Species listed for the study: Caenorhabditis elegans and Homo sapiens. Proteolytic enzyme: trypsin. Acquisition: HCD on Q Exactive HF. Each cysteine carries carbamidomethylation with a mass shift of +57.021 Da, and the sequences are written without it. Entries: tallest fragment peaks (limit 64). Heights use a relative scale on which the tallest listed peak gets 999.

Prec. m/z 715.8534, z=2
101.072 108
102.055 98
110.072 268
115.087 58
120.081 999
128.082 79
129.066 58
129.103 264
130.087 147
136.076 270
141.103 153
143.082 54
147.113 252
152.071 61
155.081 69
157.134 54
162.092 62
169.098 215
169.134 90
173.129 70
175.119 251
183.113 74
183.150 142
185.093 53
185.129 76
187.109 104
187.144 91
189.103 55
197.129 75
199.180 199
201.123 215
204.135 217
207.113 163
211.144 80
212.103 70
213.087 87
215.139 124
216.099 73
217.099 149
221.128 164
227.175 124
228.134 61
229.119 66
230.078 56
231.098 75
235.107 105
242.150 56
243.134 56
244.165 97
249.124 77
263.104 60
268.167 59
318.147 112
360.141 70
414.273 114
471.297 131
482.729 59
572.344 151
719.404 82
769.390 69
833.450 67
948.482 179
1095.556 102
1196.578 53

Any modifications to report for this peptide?
No, nothing to report.

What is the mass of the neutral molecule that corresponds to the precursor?
1429.692 Da, i.e. (m/z − 1.00728) × 2.

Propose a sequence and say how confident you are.
* FSTFDNFTGPLGK	99%

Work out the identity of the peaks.
* 120.081 = imm. F
* 129.103 = y1-H2O
* 130.087 = y1-NH3
* 147.113 = y1
* 187.109 = y2-NH3
* 204.135 = y2
* 207.113 = a2
* 217.099 = b2-H2O
* 235.107 = b2
* 268.167 = internal GPL
* 318.147 = b3-H2O
* 414.273 = y4
* 471.297 = y5
* 572.344 = y6
* 719.404 = y7
* 833.450 = y8
* 948.482 = y9
* 1095.556 = y10
* 1196.578 = y11

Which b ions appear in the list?
b2.

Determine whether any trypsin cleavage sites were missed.
Zero.

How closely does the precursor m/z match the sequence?
Using the theoretical m/z of 715.8512, one obtains an error of +3.1 ppm.